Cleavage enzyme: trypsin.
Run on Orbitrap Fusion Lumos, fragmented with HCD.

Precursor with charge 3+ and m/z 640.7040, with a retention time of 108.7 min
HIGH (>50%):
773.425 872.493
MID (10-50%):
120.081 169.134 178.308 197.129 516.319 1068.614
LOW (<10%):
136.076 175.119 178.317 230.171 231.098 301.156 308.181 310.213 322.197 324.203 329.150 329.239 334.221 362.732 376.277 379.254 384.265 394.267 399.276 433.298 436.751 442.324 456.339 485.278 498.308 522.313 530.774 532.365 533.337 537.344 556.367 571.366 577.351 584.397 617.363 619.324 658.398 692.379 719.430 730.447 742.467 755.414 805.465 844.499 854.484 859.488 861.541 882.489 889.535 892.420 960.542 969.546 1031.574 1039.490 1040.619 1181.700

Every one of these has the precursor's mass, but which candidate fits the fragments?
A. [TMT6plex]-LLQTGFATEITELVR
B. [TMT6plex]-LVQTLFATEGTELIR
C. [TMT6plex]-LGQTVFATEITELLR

Candidate A. Matched b and y ions stand at 11 for A, 2 for B and 1 for C.

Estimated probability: 99%
Fragment assignments: 120.081 = imm F, 175.119 = y1, 230.171 = intact tag, 231.098 = TE internal, 456.339 = b2, 498.308 = y4-18, 516.319 = y4, 584.397 = b3, 617.363 = y5, 730.447 = y6, 742.467 = b5, 859.488 = y7, 861.541 = a6, 889.535 = b6, 960.542 = y8, 1031.574 = y9